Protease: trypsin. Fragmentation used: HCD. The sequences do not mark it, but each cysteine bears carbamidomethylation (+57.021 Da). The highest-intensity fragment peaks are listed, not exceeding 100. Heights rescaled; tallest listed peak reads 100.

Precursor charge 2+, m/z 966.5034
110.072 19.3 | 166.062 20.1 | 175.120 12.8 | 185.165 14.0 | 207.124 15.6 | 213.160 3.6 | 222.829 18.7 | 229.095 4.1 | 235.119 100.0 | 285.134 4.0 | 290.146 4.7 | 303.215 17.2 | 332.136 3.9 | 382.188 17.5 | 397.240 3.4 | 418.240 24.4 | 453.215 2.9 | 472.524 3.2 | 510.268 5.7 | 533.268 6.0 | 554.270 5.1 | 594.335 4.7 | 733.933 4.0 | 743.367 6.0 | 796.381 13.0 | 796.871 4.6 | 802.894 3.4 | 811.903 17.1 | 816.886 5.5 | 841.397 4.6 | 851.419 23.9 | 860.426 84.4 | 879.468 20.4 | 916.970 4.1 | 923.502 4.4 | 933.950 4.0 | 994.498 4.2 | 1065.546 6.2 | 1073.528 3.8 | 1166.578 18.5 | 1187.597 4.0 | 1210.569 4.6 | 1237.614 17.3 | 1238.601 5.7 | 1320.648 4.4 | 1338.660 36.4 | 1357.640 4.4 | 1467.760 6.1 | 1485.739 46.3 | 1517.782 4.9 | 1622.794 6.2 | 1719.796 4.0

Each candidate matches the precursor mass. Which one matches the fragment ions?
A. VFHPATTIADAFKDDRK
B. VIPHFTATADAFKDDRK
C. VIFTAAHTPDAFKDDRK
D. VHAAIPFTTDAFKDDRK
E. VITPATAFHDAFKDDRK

B; VIPHFTATADAFKDDRK. The b and y ions that match come to 7 for A, 17 for B, 8 for C, 6 for D and 8 for E.

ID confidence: 99%
Peaks accounted for:
| m/z | ion |
|---|---|
| 303.215 | y2 |
| 418.240 | y3 |
| 533.268 | y4 |
| 879.468 | y7 |
| 994.498 | y8 |
| 1065.546 | y9 |
| 1166.578 | y10 |
| 1237.614 | y11 |
| 1338.660 | y12 |
| 1485.739 | y13 |
| 743.367 | y13^2 |
| 1622.794 | y14 |
| 811.903 | y14^2 |
| 860.426 | y15^2 |
| 916.970 | y16^2 |
| 213.160 | b2 |
| 594.335 | b5 |
| 1320.648 | y12-H2O |
| 802.894 | y14-H2O^2 |
| 851.419 | y15-H2O^2 |
| 185.165 | a2 |
| 207.124 | internal-PH-CO |
| 235.119 | internal-PH |
| 285.134 | internal-HF |
| 382.188 | internal-PHF |
| 554.270 | internal-PHFTA |
| 110.072 | imm(H) |